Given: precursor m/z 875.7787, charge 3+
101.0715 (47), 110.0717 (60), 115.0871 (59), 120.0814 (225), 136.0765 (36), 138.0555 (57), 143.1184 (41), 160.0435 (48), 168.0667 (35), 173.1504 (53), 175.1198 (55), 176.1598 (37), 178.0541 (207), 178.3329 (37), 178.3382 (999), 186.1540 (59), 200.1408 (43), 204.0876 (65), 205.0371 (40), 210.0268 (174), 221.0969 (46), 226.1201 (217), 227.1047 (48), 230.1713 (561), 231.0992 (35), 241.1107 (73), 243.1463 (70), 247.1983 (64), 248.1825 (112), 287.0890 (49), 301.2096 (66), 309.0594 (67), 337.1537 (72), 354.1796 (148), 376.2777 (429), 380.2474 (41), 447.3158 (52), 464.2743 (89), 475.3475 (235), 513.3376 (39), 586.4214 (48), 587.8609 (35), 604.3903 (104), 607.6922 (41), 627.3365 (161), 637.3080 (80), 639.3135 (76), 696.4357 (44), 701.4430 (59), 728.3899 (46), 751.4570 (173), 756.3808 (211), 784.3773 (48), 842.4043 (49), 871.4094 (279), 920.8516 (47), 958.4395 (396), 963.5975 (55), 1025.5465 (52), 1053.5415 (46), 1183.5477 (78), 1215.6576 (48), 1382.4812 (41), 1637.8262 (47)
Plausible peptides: {"[TMT6plex]-AYYEN[Deamidated]SPQQVFSTEFEVK[TMT6plex]": "99%"}
Molecular formula: C115[13C]8H179N23[15N]2O38 | Monoisotopic mass: 2624.3052 Da | Error: +3.5 ppm | From protein: Complement C3 (C3, P01024) | Species: Homo sapiens | Neutral mass: 2624.314 Da | Order not fixed by the main ion series: P7-Q8, Q9-V10, F11-E14
Identified fragments:
whole tag 230.1713
y1+ 376.2777
b6+ 958.4395
b5+ 871.4094
y2+ 475.3475
imm(F) 120.0814
b4+ 756.3808
y4+ 751.4570
b3+ 627.3365
internal PQQ 354.1796
y3+ 604.3903
b2+ 464.2743
b8+ 1183.5477
b1+ 301.2096
y8+ 1215.6576
imm(Q) 101.0715
a4+ 728.3899
imm(Y) 136.0765

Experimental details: Organisms in this study: Homo sapiens and Rattus norvegicus. The protease here was trypsin. Tandem mass spectra were obtained on Orbitrap Fusion Lumos by means of HCD fragmentation.